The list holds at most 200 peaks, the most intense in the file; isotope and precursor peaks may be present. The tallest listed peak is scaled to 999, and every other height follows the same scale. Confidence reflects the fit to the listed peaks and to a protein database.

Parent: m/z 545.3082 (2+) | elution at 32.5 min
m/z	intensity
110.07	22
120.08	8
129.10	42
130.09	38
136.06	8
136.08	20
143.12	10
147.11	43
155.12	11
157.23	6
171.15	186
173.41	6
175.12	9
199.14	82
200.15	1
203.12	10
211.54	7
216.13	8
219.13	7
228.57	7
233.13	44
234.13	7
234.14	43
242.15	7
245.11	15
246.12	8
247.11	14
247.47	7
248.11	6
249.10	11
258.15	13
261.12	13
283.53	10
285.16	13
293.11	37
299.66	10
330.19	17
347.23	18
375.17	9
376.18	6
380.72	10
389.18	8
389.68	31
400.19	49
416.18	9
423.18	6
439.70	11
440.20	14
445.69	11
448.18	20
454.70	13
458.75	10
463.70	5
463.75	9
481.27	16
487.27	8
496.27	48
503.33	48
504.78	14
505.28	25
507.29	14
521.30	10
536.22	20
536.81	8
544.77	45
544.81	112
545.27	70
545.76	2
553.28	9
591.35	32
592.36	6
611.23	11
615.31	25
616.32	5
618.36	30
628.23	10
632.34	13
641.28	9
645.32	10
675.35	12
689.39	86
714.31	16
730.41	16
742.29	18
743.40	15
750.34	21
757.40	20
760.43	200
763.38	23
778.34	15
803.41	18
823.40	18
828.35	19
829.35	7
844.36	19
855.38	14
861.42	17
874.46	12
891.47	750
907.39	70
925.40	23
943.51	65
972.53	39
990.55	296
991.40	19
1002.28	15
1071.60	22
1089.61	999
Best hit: VVMAADRSLK
Confidence: 99%
PTMs: none; Chemical formula: C46H84N14O14S; Explained intensity: 65%; From protein: Testis-specific Y-encoded-like protein 1 (TSPYL1, Q9H0U9); Residues: 113-122; Observed mass: 1088.602 Da; Residues the ladder does not order: S8-L9
Peak annotations: y1-H2O = 129.10 | y1-NH3 = 130.09 | y1 = 147.11 | a2 = 171.15 | b2 = 199.14 | b2 13C = 200.15 | b3 = 330.19 | y3 = 347.23 | y7++ = 380.72 | y4 = 503.33 | y5 = 618.36 | y6 = 689.39 | y7 = 760.43 | y8 = 891.47 | b9 = 943.51 | y9-H2O = 972.53 | y9 = 990.55 | prec = 1089.61

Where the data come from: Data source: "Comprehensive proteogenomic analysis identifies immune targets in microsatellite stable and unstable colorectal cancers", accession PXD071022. The sample comes from Homo sapiens. Peptides analyzed as is, no protease digest. The data come from Orbitrap Ascend.